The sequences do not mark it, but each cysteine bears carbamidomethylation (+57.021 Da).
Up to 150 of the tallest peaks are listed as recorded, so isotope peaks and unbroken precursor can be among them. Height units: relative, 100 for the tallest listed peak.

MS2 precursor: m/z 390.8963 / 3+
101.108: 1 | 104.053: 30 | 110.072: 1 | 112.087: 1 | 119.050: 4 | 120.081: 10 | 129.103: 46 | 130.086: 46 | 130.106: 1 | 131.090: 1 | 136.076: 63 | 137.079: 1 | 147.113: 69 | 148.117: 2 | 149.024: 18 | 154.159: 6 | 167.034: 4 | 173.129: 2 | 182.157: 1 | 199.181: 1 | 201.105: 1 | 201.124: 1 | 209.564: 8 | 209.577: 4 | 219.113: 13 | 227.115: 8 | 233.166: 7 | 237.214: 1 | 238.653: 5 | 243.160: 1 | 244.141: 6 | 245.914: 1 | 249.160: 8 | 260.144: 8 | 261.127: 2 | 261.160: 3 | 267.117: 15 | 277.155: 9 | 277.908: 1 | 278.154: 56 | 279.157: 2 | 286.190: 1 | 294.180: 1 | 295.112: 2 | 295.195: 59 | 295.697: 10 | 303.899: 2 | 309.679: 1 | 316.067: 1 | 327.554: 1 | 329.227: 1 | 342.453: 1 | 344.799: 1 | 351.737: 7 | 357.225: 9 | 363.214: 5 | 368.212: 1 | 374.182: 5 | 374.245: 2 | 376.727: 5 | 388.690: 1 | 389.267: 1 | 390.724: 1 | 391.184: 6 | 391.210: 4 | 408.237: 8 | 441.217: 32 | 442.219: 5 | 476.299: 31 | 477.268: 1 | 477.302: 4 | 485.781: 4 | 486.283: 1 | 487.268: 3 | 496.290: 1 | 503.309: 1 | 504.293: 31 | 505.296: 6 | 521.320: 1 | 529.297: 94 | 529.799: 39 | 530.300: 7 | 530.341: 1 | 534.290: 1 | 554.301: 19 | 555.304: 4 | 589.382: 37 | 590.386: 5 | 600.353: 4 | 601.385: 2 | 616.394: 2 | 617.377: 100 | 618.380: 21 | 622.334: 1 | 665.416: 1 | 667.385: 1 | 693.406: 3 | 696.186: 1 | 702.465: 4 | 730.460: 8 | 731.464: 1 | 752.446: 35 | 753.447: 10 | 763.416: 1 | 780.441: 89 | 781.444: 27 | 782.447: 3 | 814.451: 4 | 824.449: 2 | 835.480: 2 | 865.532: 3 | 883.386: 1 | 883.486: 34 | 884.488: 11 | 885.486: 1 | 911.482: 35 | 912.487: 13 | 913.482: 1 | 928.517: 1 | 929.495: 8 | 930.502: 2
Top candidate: ISRFLLYMK [confident, 99%]
Mods: none | Monoisotopic mass: 1169.6631 Da | Precursor error: +3.4 ppm | Matched intensity: 64% | Source protein: Mucin-7 (MUC7, Q8TAX7) | Residues: 356-364 | Taxon: Homo sapiens | Observed mass: 1169.667 Da
Matched peaks: 147.113 -> y1 +K, 278.154 -> y2 +M, 441.217 -> y3 +Y, 554.301 -> y4 +L, 667.385 -> y5 +L, 814.451 -> y6 +F, 485.781 -> y7++ +R, 529.297 -> y8++ +S, 201.124 -> b2 +IS, 357.225 -> b3 +R, 504.293 -> b4 +F, 617.377 -> b5 +L, 730.460 -> b6 +L, 129.103 -> y1-H2O, 130.086 -> y1-NH3, 260.144 -> y2-H2O, 261.127 -> y2-NH3, 477.268 -> y7-NH3++, 487.268 -> b4-NH3, 600.353 -> b5-NH3, 173.129 -> a2, 329.227 -> a3, 476.299 -> a4, 589.382 -> a5, 702.465 -> a6, 233.166 -> int FL-CO, 244.141 -> int SR, 249.160 -> int LY-CO, 261.160 -> int FL, 267.117 -> int YM-CO, 277.155 -> int LY, 295.112 -> int YM, 374.245 -> int FLL, 391.210 -> int SRF, 530.341 -> int RFLL, 101.108 -> K immonium, 104.053 -> M immonium, 112.087 -> R-NH3 immonium, 120.081 -> F immonium, 136.076 -> Y immonium, 130.106 -> y1-H2O iso1, 131.090 -> y1-NH3 iso1, 137.079 -> Y immonium iso1, 148.117 -> y1 iso1, 279.157 -> y2 iso1, 442.219 -> y3 iso1, 477.302 -> a4 iso1, 486.283 -> y7++ iso1, 505.296 -> b4 iso1, 529.799 -> y8++ iso1, 530.300 -> y8++ iso2, 555.304 -> y4 iso1, 590.386 -> a5 iso1, 618.380 -> b5 iso1, 731.464 -> b6 iso1

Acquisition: Sample species: Homo sapiens. Recorded for this sample: material: stimulated saliva; extract: LysC and trypsin digest; method: nano-LC C18 reversed phase, Q Exactive HF, top12 DDA HCD. Peptides were produced with trypsin as the protease. Acquired with HCD fragmentation.